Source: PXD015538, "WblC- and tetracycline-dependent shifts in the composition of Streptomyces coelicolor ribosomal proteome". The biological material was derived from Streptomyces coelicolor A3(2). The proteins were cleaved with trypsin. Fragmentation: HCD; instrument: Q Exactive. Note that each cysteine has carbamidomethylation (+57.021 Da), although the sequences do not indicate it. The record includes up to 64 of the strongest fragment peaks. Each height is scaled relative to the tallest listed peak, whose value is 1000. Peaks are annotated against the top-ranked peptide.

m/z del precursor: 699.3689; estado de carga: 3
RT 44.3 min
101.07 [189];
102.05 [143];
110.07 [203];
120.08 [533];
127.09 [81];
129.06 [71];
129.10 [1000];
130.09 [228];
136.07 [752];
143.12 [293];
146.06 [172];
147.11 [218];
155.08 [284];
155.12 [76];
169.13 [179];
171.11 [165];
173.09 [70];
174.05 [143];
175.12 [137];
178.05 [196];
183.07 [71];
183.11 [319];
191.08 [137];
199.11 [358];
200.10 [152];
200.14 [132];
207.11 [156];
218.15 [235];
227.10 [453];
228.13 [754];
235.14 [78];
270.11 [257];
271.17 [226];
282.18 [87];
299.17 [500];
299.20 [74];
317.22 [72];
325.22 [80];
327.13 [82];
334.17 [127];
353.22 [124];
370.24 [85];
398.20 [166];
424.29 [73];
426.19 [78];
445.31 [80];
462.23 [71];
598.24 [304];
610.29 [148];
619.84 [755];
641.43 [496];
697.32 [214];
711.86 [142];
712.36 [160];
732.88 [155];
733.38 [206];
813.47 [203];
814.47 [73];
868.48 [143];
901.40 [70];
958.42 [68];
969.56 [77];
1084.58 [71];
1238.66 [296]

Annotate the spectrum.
{"y1": 147.11, "y2": 218.15, "y3": 317.22, "y4": 445.31, "y6": 641.43, "y8": 813.47, "y10": 969.56, "y13": 1238.66, "y13(2+)": 619.84, "y15(2+)": 732.88, "b2": 129.06, "b3": 228.13, "b4": 299.17, "y1-H2O": 129.10, "y1-NH3": 130.09, "a2": 101.07, "a3": 200.14, "a4": 271.17, "int(PGN(deam))": 270.11, "int(PVK)": 325.22, "int(PGN(deam)G)": 327.13, "int(AVY)": 334.17, "int(PVKV)": 424.29, "int(PGN(deam)GV)": 426.19, "Imm-E": 102.05, "Imm-Y": 136.07, "y15(2+) M+1": 733.38}

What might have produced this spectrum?
AGVAVYAPEPGN(deam)GVGDPVKVAK
Probability: 0.95